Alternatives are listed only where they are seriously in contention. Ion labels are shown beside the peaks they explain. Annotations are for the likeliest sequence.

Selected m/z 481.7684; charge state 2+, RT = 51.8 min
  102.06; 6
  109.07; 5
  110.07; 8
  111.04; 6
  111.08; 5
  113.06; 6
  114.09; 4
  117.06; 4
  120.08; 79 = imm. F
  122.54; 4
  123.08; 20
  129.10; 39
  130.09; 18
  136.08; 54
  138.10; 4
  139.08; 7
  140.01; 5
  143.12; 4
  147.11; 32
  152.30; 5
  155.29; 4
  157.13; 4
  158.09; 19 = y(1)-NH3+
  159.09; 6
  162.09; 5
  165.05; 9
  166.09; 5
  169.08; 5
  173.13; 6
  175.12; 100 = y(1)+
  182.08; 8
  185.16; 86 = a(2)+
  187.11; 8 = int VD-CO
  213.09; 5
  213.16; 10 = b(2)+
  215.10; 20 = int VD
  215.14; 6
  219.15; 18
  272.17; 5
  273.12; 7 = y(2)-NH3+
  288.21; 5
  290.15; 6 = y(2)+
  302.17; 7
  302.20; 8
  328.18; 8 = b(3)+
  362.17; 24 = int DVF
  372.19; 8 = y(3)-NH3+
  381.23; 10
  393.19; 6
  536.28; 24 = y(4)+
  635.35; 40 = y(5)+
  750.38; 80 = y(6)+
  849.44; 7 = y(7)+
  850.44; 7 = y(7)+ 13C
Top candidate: IVDVFVDR
Match confidence: 99%
Calculated monoisotopic mass: 961.5233 Da
Bond coverage: 6 of 7
Organism: Phaeodactylum tricornutum
Precursor neutral mass: 961.522 Da

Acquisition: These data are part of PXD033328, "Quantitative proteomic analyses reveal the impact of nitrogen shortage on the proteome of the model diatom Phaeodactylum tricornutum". The specimen is from Phaeodactylum tricornutum. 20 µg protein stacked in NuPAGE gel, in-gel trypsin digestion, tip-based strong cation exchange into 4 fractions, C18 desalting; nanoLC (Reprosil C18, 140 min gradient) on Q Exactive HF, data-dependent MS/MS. The sample: strain: Pt1 CCMP2561; material: cells; time: 7 days. The sample was digested using trypsin. Precursors were fragmented using HCD; instrument: Q Exactive HF.